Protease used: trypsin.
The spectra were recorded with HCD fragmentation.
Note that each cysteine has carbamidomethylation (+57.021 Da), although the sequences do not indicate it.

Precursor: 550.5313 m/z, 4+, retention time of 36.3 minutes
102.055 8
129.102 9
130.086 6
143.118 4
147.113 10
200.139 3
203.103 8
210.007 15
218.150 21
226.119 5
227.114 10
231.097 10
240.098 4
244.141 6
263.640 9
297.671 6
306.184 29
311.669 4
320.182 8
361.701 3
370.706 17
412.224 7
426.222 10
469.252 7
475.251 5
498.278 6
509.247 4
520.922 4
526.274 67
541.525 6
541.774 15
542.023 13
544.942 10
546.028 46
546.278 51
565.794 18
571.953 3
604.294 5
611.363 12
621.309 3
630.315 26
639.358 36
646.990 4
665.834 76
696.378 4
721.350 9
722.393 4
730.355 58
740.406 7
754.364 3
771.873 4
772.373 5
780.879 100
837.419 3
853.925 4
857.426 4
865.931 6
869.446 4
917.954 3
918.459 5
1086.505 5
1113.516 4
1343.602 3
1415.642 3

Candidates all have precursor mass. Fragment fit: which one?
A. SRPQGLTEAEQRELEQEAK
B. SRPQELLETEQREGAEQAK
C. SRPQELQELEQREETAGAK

A fits best. The counts of b and y ions that match are 21 for A, 7 for B and 5 for C.

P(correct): 0.99
Matched peaks: y1 147.11 | y2 218.15 | y4 475.25 | y5 604.29 | y9^2 565.79 | y10^2 630.32 | y11^2 665.83 | y12^2 730.36 | y13^2 780.88 | y13^3 520.92 | y14^2 837.42 | y15^2 865.93 | b2 244.14 | b4 469.25 | b5 526.27 | b5^2 263.64 | b6 639.36 | b6^2 320.18 | b7 740.41 | b7^2 370.71 | b8 869.45 | y1-H2O 129.10 | y1-NH3 130.09 | y2-H2O 200.14 | y10-H2O^2 621.31 | y12-H2O^2 721.35 | y13-H2O^2 771.87 | y13-NH3^2 772.37 | y15-NH3^2 857.43 | b2-NH3 227.11 | b5-NH3 509.25 | b6-NH3^2 311.67 | b7-H2O 722.39 | b7-H2O^2 361.70 | b8-H2O^2 426.22 | b15-H2O^2 853.93 | b16-H2O^2 917.95 | a5 498.28 | a6 611.36 | precursor-H2O^4 546.03 | precursor-NH3^4 546.28 | internal TE-CO 203.10 | internal PQ 226.12 | internal TE 231.10 | imm. E 102.06 | b16-H2O^2 isotope 918.46